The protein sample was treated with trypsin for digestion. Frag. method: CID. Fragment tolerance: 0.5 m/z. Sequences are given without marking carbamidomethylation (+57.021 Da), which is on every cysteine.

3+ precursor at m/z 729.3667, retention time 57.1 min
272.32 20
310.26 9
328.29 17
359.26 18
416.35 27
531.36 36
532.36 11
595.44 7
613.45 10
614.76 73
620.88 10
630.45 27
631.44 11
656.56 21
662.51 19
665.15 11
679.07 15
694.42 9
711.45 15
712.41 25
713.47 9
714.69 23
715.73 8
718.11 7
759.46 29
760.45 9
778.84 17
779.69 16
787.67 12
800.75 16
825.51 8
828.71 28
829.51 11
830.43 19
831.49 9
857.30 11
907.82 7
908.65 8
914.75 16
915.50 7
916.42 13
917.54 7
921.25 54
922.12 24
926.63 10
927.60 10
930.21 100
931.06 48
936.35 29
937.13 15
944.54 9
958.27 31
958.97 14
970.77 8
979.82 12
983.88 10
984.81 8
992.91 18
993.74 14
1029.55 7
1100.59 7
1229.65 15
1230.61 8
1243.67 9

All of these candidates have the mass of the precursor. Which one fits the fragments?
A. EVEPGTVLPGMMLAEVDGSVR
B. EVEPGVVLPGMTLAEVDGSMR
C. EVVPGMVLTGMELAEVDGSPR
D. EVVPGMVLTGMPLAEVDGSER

Option C. Matched b and y ions by option: 8 for A, 2 for B, 17 for C and 11 for D.

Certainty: firm
Fragment assignments:
930.21 y18++
921.25 y18-H2O++
531.36 y5
958.27 b19++
759.46 y7
828.71 b16++
630.45 y6
416.35 y4
712.41 b7
714.69 b14++
272.32 y2
830.43 y8
359.26 y3
328.29 b3
914.75 b18++
679.07 b13++
979.82 y19++
787.67 y15++
532.36 y5 13C
631.44 y6 13C
926.63 b9
694.42 b7-H2O
760.45 y7 13C
713.47 b7 13C
831.49 y8 13C
310.26 b3-H2O
1243.67 b12
908.65 b9-H2O
825.51 b8
970.77 y19-H2O++
595.44 b6-H2O